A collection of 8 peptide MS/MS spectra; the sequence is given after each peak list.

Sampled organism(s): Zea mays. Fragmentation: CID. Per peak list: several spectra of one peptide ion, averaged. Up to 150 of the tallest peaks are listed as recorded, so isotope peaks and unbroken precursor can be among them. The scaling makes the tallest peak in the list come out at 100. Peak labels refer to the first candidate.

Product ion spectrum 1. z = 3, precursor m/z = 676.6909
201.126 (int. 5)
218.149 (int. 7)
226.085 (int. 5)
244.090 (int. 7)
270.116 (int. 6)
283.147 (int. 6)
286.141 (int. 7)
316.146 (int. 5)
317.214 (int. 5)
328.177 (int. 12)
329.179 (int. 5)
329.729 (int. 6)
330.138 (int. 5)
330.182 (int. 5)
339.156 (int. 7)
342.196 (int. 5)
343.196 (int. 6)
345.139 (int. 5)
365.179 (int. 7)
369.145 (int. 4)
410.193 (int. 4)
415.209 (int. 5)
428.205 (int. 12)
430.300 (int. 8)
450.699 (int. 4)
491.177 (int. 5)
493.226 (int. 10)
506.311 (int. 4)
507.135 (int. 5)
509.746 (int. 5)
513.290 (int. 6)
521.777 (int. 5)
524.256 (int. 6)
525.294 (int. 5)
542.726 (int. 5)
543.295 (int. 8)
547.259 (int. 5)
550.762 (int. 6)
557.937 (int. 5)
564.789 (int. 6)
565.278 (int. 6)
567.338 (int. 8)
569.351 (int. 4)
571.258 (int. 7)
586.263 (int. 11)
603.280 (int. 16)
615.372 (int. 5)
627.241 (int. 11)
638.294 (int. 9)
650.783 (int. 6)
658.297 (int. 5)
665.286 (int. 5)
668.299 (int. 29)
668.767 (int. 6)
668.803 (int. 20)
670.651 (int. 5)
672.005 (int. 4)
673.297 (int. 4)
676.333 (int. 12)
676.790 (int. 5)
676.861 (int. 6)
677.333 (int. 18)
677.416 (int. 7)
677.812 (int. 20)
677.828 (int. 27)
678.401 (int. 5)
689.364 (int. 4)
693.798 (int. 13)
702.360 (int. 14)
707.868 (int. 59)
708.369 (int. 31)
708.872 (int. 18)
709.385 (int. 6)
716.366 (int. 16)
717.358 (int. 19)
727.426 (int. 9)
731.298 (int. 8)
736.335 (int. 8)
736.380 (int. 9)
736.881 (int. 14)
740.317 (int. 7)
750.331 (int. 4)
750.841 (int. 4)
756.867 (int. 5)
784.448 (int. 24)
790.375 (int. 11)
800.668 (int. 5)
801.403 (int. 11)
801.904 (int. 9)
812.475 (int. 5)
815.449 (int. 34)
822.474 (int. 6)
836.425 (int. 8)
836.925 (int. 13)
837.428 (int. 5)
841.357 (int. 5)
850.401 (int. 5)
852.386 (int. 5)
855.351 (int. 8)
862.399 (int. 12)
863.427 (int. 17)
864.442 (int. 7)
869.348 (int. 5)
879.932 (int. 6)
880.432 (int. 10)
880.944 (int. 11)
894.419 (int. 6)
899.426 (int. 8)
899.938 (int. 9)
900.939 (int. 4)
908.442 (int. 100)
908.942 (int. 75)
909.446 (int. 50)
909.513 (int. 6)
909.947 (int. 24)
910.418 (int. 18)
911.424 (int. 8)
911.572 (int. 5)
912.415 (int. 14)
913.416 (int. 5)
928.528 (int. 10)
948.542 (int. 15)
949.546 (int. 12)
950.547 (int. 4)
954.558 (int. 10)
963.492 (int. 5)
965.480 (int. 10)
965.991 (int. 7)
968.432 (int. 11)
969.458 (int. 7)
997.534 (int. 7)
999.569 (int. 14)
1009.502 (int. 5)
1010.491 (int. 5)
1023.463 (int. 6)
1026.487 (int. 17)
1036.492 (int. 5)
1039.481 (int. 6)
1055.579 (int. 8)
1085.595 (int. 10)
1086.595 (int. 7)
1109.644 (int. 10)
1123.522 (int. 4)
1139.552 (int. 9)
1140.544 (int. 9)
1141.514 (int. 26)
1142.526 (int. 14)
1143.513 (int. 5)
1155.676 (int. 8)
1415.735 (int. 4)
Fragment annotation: 218.149 (y2) | 317.214 (y3) | 430.300 (y4) | 615.372 (y6) | 948.542 (y9) | 1085.595 (y10) | 543.295 (y10²⁺) | 707.868 (y13²⁺) | 836.425 (y16²⁺) | 879.932 (y17²⁺) | 908.442 (y18²⁺) | 650.783 (b13²⁺) | 756.867 (y14-NH3²⁺) | 899.426 (y18-H2O²⁺) | 899.938 (y18-NH3²⁺) | 329.179 (internal IGSA) | 330.138 (internal PMT) | 345.139 (internal SAAD) | 708.369 (y13²⁺ isotope) | 708.872 (y13²⁺ 2nd isotope) | 709.385 (y13²⁺ 3rd isotope) | 836.925 (y16²⁺ isotope) | 837.428 (y16²⁺ 2nd isotope) | 880.432 (y17²⁺ isotope) | 880.944 (y17²⁺ 2nd isotope) | 908.942 (y18²⁺ isotope) | 909.446 (y18²⁺ 2nd isotope) | 909.947 (y18²⁺ 3rd isotope) | 949.546 (y9 isotope) | 950.547 (y9 2nd isotope) | 1086.595 (y10 isotope)
Possible peptides:
#1 VIGSAADPMTHGYLNALVAK	confident

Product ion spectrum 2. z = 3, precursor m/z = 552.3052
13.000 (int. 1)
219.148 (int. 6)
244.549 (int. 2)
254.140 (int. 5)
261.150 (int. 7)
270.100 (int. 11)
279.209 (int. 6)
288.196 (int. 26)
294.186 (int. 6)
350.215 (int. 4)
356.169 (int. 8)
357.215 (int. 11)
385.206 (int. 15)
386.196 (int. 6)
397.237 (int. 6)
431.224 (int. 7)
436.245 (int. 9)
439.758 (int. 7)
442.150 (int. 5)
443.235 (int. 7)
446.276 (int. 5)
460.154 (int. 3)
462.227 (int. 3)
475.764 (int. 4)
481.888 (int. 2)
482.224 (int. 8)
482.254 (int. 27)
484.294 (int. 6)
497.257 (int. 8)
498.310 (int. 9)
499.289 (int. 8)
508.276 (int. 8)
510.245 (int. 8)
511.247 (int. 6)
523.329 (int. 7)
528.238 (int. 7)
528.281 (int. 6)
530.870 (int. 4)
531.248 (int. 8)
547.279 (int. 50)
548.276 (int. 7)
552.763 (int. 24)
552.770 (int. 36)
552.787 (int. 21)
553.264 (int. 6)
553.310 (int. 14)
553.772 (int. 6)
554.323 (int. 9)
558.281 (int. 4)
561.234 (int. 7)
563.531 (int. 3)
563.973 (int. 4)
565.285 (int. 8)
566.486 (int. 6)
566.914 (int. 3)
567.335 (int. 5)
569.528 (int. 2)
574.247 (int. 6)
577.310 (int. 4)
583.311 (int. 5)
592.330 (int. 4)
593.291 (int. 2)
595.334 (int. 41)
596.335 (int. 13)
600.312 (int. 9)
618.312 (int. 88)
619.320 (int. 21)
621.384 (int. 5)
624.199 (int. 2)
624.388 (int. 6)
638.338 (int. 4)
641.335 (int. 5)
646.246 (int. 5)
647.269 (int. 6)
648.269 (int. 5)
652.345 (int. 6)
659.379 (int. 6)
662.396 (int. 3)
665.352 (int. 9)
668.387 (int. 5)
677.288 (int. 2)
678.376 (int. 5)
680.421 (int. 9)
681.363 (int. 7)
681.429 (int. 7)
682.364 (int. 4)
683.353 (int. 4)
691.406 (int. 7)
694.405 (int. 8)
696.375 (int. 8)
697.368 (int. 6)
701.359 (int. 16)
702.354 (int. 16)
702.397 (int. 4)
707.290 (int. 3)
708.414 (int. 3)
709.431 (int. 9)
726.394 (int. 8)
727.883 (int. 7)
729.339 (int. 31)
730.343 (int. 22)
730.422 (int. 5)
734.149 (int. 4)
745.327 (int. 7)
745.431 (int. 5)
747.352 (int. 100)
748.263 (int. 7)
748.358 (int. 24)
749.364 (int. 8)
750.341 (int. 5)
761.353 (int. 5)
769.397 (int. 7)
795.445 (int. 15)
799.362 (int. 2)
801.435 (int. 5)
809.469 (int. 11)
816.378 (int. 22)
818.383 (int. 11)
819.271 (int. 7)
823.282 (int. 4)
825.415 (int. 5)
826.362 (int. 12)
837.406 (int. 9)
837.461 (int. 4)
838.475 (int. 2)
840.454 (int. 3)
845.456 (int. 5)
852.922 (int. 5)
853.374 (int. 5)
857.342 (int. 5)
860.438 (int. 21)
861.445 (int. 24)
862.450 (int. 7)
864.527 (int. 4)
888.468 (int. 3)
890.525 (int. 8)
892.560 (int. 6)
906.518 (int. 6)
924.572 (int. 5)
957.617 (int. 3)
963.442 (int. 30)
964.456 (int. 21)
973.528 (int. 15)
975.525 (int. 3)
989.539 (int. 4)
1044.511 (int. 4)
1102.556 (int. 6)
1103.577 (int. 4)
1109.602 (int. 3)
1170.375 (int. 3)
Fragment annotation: 288.196 (y2) | 547.279 (y5) | 618.312 (y6) | 747.352 (y7) | 860.438 (y8) | 973.528 (y9) | 1102.556 (y10) | 727.883 (y14²⁺) | 397.237 (b4) | 795.445 (b8) | 385.206 (y3-H2O) | 386.196 (y3-NH3) | 600.312 (y6-H2O) | 729.339 (y7-H2O) | 769.397 (y15-H2O²⁺) | 436.245 (b5-H2O) | 890.525 (b9-H2O) | 482.254 (internal PVGVE) | 595.334 (internal PVGVEL) | 548.276 (y5 isotope) | 596.335 (internal PVGVEL isotope) | 619.320 (y6 isotope) | 730.343 (y7-H2O isotope) | 748.358 (y7 isotope) | 749.364 (y7 2nd isotope) | 1103.577 (y10 isotope)
Possible peptides:
#1 VTPVGVELLEASGDIR	confident

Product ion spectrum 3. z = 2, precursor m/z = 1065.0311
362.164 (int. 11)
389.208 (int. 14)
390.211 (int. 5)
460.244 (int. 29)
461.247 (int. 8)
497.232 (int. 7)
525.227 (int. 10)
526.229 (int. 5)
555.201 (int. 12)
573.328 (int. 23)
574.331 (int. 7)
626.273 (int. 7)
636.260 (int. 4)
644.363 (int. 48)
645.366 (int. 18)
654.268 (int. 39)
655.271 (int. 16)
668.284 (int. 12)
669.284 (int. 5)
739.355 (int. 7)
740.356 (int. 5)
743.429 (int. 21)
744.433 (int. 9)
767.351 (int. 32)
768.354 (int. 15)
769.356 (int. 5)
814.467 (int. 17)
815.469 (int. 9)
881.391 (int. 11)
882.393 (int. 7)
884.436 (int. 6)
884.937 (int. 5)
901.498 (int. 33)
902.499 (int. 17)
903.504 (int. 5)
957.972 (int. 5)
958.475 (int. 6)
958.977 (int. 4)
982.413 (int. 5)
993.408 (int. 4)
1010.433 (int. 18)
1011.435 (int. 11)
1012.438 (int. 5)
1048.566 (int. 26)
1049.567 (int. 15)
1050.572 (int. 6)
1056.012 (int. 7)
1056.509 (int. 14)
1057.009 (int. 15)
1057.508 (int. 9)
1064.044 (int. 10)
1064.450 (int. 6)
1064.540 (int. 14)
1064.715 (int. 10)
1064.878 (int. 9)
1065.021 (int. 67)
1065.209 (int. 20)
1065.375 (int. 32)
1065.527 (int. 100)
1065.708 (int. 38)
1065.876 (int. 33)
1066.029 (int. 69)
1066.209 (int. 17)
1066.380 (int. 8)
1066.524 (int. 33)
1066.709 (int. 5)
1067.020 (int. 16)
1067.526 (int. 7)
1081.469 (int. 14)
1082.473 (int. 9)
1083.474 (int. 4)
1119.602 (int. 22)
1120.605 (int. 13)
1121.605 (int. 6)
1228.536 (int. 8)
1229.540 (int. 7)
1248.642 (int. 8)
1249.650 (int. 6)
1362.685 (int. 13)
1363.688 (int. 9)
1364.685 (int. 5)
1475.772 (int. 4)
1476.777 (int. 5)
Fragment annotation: 389.208 (y3) | 460.244 (y4) | 573.328 (y5) | 644.363 (y6) | 743.429 (y7) | 814.467 (y8) | 901.498 (y9) | 1048.566 (y10) | 1119.602 (y11) | 1248.642 (y12) | 1362.685 (y13) | 1475.772 (y14) | 884.436 (y16²⁺) | 957.972 (y17²⁺) | 362.164 (b3) | 525.227 (b4) | 654.268 (b5) | 767.351 (b6) | 881.391 (b7) | 1010.433 (b8) | 1081.469 (b9) | 1228.536 (b10) | 636.260 (b5-H2O) | 993.408 (b8-NH3) | 497.232 (a4) | 626.273 (a5) | 739.355 (a6) | 1056.012 (precursor-H2O²⁺) | 1056.509 (precursor-NH3²⁺) | 1065.021 (precursor²⁺) | 555.201 (internal DFYE) | 390.211 (y3 isotope) | 461.247 (y4 isotope) | 526.229 (b4 isotope) | 574.331 (y5 isotope) | 645.366 (y6 isotope) | 655.271 (b5 isotope) | 740.356 (a6 isotope) | 744.433 (y7 isotope) | 768.354 (b6 isotope) | 769.356 (b6 2nd isotope) | 815.469 (y8 isotope) | 882.393 (b7 isotope) | 884.937 (y16²⁺ isotope) | 902.499 (y9 isotope) | 903.504 (y9 2nd isotope) | 958.475 (y17²⁺ isotope) | 958.977 (y17²⁺ 2nd isotope) | 1011.435 (b8 isotope) | 1012.438 (b8 2nd isotope) | 1049.567 (y10 isotope) | 1050.572 (y10 2nd isotope) | 1057.009 (precursor-NH3²⁺ isotope) | 1057.508 (precursor-NH3²⁺ 2nd isotope) | 1065.527 (precursor²⁺ isotope) | 1066.029 (precursor²⁺ 2nd isotope) | 1066.524 (precursor²⁺ 3rd isotope) | 1082.473 (b9 isotope) | 1083.474 (b9 2nd isotope) | 1120.605 (y11 isotope) | 1121.605 (y11 2nd isotope) | 1229.540 (b10 isotope) | 1249.650 (y12 isotope) | 1363.688 (y13 isotope) | 1364.685 (y13 2nd isotope) | 1476.777 (y14 isotope)
Possible peptides:
#1 VDFYEINEAFSAVALANQK	confident

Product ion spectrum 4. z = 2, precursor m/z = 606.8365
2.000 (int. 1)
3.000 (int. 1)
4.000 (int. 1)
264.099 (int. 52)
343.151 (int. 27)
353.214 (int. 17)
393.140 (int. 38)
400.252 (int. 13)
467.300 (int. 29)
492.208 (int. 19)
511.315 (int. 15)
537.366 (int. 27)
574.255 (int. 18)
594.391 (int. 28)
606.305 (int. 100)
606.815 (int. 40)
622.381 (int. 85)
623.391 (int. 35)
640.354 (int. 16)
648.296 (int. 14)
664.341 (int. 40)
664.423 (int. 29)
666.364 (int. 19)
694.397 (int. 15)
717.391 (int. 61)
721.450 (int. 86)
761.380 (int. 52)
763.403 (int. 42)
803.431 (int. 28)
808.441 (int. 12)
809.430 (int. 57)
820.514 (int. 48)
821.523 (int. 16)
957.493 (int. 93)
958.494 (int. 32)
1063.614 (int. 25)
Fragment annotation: 264.099 (y2) | 393.140 (y3) | 492.208 (y4) | 648.296 (y6) | 761.380 (y7) | 957.493 (y9) | 353.214 (b4) | 622.381 (b7) | 721.450 (b8) | 820.514 (b9) | 1063.614 (b11) | 574.255 (y5-NH3) | 594.391 (a7) | 623.391 (b7 isotope) | 821.523 (b9 isotope) | 958.494 (y9 isotope)
Possible peptides:
#1 VGVPVLGVVENM	confident

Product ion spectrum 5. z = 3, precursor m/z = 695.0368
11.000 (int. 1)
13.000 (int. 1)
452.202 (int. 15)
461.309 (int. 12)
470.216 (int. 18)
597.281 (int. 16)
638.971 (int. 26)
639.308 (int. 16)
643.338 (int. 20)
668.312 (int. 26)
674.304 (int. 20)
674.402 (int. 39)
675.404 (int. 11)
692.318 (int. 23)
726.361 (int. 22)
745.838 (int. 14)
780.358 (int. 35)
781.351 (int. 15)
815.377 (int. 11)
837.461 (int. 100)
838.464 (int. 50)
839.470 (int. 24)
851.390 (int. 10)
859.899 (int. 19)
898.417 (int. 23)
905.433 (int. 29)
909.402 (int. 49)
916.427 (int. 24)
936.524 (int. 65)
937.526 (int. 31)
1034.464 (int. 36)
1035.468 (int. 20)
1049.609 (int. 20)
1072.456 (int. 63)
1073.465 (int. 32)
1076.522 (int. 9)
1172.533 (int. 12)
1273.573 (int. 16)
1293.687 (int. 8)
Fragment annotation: 674.402 (y6) | 837.461 (y7) | 936.524 (y8) | 1049.609 (y9) | 692.318 (b7) | 905.433 (b9) | 1034.464 (b10) | 674.304 (b7-H2O) | 675.404 (y6 isotope) | 838.464 (y7 isotope) | 839.470 (y7 2nd isotope) | 937.526 (y8 isotope) | 1035.468 (b10 isotope)
Possible peptides:
#1 VAAFSDTVNELVYDVLISK	fairly confident

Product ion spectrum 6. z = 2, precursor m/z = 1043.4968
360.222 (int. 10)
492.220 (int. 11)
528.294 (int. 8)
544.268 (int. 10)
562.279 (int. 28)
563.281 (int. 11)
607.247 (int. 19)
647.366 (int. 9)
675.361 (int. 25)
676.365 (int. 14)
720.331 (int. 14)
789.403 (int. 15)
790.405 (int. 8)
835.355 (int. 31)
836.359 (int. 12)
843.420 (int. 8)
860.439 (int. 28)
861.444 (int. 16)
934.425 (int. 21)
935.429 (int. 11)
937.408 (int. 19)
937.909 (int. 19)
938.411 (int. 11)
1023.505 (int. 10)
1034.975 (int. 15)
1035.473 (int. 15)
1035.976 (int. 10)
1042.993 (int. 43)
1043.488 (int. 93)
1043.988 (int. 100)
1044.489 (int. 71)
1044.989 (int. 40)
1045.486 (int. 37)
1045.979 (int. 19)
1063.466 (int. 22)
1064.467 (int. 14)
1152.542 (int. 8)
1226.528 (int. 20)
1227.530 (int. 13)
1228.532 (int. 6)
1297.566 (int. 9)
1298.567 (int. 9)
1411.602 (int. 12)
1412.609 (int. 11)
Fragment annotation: 492.220 (y4) | 607.247 (y5) | 720.331 (y6) | 835.355 (y7) | 934.425 (y8) | 1063.466 (y9) | 1226.528 (y10) | 1297.566 (y11) | 1411.602 (y12) | 937.408 (y16²⁺) | 360.222 (b3) | 562.279 (b5) | 675.361 (b6) | 789.403 (b7) | 860.439 (b8) | 1023.505 (b9) | 1152.542 (b10) | 544.268 (b5-H2O) | 843.420 (b8-NH3) | 647.366 (a6) | 1034.975 (precursor-NH3²⁺) | 1043.488 (precursor²⁺) | 563.281 (b5 isotope) | 676.365 (b6 isotope) | 790.405 (b7 isotope) | 836.359 (y7 isotope) | 861.444 (b8 isotope) | 935.429 (y8 isotope) | 937.909 (y16²⁺ isotope) | 938.411 (y16²⁺ 2nd isotope) | 1035.473 (precursor-NH3²⁺ isotope) | 1035.976 (precursor-NH3²⁺ 2nd isotope) | 1043.988 (precursor²⁺ isotope) | 1044.489 (precursor²⁺ 2nd isotope) | 1044.989 (precursor²⁺ 3rd isotope) | 1064.467 (y9 isotope) | 1227.530 (y10 isotope) | 1228.532 (y10 2nd isotope) | 1298.567 (y11 isotope) | 1412.609 (y12 isotope)
Possible peptides:
#1 VLFSDINAYEVDLDTDEK	confident

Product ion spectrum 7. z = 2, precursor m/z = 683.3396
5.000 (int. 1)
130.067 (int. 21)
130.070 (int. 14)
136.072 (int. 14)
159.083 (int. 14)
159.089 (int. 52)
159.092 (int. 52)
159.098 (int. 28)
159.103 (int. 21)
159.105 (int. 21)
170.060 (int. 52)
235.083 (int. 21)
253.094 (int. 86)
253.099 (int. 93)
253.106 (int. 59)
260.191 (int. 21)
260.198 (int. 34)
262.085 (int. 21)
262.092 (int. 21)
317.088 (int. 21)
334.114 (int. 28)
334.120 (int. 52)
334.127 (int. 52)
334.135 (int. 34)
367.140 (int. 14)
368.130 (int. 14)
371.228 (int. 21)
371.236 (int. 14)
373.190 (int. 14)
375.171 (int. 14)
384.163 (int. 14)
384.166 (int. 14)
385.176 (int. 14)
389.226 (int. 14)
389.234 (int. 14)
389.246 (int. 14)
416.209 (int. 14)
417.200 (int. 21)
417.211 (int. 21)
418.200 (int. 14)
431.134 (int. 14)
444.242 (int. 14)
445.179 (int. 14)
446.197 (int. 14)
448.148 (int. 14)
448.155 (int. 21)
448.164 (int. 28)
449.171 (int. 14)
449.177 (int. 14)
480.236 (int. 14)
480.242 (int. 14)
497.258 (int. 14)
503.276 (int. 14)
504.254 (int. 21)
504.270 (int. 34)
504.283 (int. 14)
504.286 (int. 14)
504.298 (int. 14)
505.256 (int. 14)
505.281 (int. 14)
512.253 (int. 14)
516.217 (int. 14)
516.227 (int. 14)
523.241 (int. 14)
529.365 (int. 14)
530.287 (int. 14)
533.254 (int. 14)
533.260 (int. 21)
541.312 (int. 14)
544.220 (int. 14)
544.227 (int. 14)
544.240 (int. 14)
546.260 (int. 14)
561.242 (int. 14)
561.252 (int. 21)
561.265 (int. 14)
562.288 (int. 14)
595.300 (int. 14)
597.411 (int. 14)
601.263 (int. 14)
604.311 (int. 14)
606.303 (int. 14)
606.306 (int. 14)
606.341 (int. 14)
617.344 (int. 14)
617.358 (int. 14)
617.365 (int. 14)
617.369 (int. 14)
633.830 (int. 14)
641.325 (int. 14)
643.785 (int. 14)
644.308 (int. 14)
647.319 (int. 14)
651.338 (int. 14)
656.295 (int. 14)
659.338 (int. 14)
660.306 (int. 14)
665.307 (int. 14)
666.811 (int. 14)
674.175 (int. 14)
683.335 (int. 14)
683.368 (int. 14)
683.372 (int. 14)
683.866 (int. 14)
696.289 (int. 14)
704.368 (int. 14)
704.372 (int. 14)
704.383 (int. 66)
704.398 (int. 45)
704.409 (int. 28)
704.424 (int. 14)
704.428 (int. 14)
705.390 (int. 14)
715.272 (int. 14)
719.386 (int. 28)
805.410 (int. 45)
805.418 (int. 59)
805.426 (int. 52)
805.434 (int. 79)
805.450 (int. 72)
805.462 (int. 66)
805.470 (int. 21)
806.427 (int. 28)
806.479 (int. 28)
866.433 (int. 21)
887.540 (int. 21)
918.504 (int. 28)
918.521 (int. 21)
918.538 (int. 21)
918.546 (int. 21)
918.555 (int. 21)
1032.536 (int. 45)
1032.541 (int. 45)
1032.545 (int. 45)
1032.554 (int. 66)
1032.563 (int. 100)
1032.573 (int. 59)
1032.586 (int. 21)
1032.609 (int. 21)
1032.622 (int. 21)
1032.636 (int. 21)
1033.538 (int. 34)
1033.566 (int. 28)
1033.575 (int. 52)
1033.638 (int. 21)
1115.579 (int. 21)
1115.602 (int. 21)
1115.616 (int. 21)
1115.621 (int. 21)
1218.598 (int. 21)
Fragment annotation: 260.198 (y2) | 389.234 (y3) | 504.270 (y4) | 617.358 (y5) | 704.383 (y6) | 805.434 (y7) | 918.521 (y8) | 1032.554 (y9) | 334.120 (b2) | 448.164 (b3) | 561.252 (b4) | 371.228 (y3-H2O) | 1115.602 (y10-CH4SO) | 384.166 (b3-CH4SO) | 431.134 (b3-NH3) | 497.258 (b4-CH4SO) | 544.220 (b4-NH3) | 533.254 (a4) | 651.338 (precursor-CH4SO²⁺) | 683.335 (precursor²⁺) | 159.092 (immonium W) | 449.171 (b3 isotope)
Possible peptides:
#1 WM[+15.9949]NITSLDELK	fairly confident

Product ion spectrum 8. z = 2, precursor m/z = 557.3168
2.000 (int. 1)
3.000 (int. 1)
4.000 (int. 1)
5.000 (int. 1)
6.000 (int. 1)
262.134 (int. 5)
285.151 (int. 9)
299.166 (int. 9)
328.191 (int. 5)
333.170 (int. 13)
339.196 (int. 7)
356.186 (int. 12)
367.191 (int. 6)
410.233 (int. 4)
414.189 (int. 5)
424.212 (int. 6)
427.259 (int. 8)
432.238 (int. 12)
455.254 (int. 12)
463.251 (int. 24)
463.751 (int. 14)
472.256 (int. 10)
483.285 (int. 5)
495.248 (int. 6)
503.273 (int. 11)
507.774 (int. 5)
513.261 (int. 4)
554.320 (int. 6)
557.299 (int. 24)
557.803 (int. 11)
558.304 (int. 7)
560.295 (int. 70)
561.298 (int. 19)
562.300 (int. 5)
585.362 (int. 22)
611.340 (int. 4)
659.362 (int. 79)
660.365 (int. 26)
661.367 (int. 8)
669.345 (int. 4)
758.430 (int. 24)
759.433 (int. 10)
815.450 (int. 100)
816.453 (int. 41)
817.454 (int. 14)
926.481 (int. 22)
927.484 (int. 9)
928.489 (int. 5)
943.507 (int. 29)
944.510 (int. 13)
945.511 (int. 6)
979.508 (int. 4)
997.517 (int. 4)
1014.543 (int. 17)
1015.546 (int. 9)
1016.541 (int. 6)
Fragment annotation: 262.134 (y2) | 333.170 (y3) | 432.238 (y4) | 503.273 (y5) | 560.295 (y6) | 659.362 (y7) | 758.430 (y8) | 815.450 (y9) | 943.507 (y10) | 472.256 (y10²⁺) | 1014.543 (y11) | 507.774 (y11²⁺) | 299.166 (b3) | 356.186 (b4) | 455.254 (b5) | 554.320 (b6) | 611.340 (b7) | 926.481 (y10-NH3) | 463.251 (y10-H2O²⁺) | 997.517 (y11-NH3) | 328.191 (a4) | 427.259 (a5) | 557.299 (precursor²⁺) | 285.151 (internal QGV) | 463.751 (y10-H2O²⁺ isotope) | 557.803 (precursor²⁺ isotope) | 558.304 (precursor²⁺ 2nd isotope) | 561.298 (y6 isotope) | 562.300 (y6 2nd isotope) | 660.365 (y7 isotope) | 661.367 (y7 2nd isotope) | 759.433 (y8 isotope) | 816.453 (y9 isotope) | 817.454 (y9 2nd isotope) | 927.484 (y10-NH3 isotope) | 928.489 (y10-NH3 2nd isotope) | 944.510 (y10 isotope) | 945.511 (y10 2nd isotope) | 1015.546 (y11 isotope) | 1016.541 (y11 2nd isotope)
Possible peptides:
#1 VAQGVVGAVADK	confident